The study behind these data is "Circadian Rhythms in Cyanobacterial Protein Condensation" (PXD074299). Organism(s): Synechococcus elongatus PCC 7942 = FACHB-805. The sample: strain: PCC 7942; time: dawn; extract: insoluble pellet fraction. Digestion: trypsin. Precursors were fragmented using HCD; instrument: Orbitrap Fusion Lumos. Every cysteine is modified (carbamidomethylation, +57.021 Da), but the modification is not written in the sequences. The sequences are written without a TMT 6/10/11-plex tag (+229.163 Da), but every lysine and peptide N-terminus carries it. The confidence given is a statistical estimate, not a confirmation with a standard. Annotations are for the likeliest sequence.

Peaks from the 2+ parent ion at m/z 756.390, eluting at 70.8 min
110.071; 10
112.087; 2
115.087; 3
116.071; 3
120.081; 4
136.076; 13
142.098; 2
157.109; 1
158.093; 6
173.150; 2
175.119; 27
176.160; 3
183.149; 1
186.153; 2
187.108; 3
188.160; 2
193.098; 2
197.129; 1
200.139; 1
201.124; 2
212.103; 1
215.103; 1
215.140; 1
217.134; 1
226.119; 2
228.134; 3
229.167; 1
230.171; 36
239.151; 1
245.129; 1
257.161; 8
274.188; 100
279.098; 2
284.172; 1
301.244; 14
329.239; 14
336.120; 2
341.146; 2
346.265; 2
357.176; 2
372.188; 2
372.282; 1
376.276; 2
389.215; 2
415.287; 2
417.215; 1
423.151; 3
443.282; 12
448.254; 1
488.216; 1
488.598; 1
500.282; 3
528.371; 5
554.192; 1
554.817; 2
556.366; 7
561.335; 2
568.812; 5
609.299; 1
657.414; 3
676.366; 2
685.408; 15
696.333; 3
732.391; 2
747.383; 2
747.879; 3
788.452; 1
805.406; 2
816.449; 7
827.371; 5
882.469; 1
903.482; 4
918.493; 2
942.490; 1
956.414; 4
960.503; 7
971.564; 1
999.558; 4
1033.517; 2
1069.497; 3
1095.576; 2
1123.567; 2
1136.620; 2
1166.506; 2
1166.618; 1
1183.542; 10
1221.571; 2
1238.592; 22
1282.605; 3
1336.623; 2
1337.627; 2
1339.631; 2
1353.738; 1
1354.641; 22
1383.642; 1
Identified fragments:
y(1) +R: 175.119
y(2) +V: 274.188
y(3) +D: 389.215
y(5) +GY: 609.299
y(6) +S: 696.333
y(7) +M: 827.371
y(8) +E: 956.414
y(9) +L: 1069.497
y(10) +N: 1183.542
b(1) +V: 329.239
b(2) +N: 443.282
b(3) +L: 556.366
b(4) +E: 685.408
b(5) +M: 816.449
b(6) +S: 903.482
b(7) +G: 960.503
b(8) +Y: 1123.567
b(9) +D: 1238.592
y(1)-H2O: 157.109
y(1)-NH3: 158.093
y(2)-NH3: 257.161
y(3)-NH3: 372.188
y(10)-NH3: 1166.506
b(7)-H2O: 942.490
b(9)-NH3: 1221.571
a(1): 301.244
a(2): 415.287
a(3): 528.371
a(4): 657.414
a(5): 788.452
a(8): 1095.576
prec-H2O 2+: 747.383
prec-NH3 2+: 747.879
internal-DV-CO: 187.108
internal-NL-CO: 200.139
internal-DV: 215.103
internal-NL: 228.134
internal-YD: 279.098
internal-GYD: 336.120
internal-NLE: 357.176
internal-SGYD: 423.151
internal-NLEM: 488.216
imm R-NH3: 112.087
imm Y: 136.076
tag ion: 230.171
Likeliest peptide: VNLEMSGYDVR
Probability: 99%
Alternative assignments: none found
Molecular formula: C62[13C]4H107N16[15N]O21S | Calculated mass: 1510.7653 Da | Matched intensity: 75% | Backbone bonds with an ion: 10 of 10 | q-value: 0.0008 | Protein: DNA-binding dual master transcriptional regulator RpaA (rpaA, Q31S42) | Residues: 20-30 | Taxon: Synechococcus elongatus | Peptide ends: one end was not made by the enzyme | Residues whose order the peaks leave open: none